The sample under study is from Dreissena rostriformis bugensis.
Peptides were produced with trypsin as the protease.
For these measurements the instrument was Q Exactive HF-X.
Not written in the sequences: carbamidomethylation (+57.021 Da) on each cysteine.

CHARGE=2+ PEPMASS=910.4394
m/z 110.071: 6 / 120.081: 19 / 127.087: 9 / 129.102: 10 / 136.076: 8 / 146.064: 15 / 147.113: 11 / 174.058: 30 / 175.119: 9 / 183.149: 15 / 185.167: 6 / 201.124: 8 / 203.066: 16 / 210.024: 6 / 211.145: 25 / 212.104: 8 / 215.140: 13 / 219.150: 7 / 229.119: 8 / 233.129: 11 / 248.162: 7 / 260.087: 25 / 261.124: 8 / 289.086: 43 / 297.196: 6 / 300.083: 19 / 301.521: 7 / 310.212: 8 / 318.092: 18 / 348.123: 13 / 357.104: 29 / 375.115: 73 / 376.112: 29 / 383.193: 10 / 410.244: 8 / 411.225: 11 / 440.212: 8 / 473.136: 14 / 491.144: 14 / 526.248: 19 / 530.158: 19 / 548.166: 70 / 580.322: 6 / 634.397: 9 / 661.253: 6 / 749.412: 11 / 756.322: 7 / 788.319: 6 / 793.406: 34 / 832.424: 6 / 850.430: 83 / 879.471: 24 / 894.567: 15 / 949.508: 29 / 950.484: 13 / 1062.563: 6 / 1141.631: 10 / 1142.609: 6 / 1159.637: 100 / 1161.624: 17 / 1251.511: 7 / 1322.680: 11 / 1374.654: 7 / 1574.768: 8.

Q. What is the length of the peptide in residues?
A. It contains 17 residues.

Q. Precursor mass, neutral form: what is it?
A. 1818.864 Da. Working: subtract the proton mass 1.00728 from the m/z, then multiply by 2.

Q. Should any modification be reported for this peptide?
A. Yes, as follows: acetylation on the N-terminus and oxidation on M1.

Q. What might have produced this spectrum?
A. (ac)-M(ox)DADGLPLVGPGIDYTK (almost certain)

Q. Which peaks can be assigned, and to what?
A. y1 = 147.113, y2 = 248.162, y3 = 411.225, y4 = 526.248, y7 = 793.406, y8 = 850.430, y9 = 949.508, y11 = 1159.637, y11++ = 580.322, b3 = 376.112, b4 = 491.144, b5 = 548.166, b6 = 661.253, y1-H2O = 129.102, y8-H2O = 832.424, y11-H2O = 1141.631, y11-NH3 = 1142.609, y15-H2O++ = 749.412, b4-H2O = 473.136, b5-H2O = 530.158, a3 = 348.123, int(LP-CO) = 183.149, int(ID-CO) = 201.124, int(LP) = 211.145, int(GPG) = 212.104, int(ID) = 229.119, int(PLV) = 310.212, int(DGLP) = 383.193, imm Y = 136.076

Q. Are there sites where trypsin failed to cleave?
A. None present.

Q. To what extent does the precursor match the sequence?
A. The deviation from the calculated m/z of 910.4428 is -3.7 ppm.